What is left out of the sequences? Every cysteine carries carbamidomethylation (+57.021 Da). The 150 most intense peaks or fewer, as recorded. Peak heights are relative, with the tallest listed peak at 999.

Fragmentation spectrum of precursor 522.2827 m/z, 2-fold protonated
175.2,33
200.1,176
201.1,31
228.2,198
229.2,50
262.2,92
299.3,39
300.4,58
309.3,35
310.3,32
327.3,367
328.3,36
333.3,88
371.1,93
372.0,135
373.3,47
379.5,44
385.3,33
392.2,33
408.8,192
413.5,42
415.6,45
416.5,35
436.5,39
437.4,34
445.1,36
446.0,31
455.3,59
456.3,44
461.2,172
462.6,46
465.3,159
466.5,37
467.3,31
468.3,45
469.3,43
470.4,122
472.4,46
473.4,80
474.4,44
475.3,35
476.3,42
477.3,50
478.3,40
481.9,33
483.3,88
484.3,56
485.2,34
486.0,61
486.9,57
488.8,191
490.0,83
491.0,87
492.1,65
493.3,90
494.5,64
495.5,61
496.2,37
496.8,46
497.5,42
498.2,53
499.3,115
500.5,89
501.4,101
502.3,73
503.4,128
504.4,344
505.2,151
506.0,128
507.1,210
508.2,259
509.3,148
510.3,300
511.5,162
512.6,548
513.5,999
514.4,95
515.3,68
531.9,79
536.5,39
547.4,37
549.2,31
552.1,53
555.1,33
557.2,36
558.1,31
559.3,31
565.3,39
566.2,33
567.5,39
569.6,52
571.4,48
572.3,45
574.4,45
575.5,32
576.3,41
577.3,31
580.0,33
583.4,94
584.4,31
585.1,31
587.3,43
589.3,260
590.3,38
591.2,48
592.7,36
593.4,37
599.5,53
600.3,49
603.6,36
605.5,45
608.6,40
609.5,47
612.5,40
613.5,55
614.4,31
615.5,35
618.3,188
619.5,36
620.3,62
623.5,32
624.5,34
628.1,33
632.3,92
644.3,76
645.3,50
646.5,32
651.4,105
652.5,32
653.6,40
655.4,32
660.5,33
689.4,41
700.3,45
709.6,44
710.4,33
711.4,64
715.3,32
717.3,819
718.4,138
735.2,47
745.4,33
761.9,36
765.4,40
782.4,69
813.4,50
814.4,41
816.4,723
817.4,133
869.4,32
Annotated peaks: y1 +R (175.2) | y2 +S (262.2) | y3 +A (333.3) | y4 +Q (461.2) | y5 +Q (589.3) | y6 +Q (717.3) | y7 +V (816.4) | y7++ (408.8) | y8++ +L (465.3) | b2 +NL (228.2) | b3 +V (327.3) | b4 +Q (455.3) | b5 +Q (583.4) | b6 +Q (711.4) | b8 +AS (869.4) | b5-H2O (565.3) | b7-NH3 (765.4) | a2 (200.1) | precursor-H2O++ (513.5) | b5 13C (584.4) | y5 13C (590.3) | y6 13C (718.4) | y7 13C (817.4)
Assignment: NLVQQQASR
Reliability: 99%
Mods: none
Molecular formula: C42H74N16O15
Calculated monoisotopic mass: 1042.5520 Da
Explained intensity: 37%
Bond coverage: 8 of 8
Source protein: E3 ubiquitin-protein ligase NRDP1 (A0A8W8LHQ6)
Residues: 140-148
Organism: Magallana gigas
Measured neutral mass: 1042.551 Da
Residues the ladder does not order: none

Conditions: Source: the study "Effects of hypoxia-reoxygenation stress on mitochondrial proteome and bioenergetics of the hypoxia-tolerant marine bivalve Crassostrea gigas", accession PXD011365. Taxonomy: Magallana gigas. Conditions of this sample: material: gill mitochondria; extract: phosphoprotein-enriched mitochondrial proteins. Protease for the digest: trypsin. Fragment masses are of low resolution, good to about 0.5 m/z.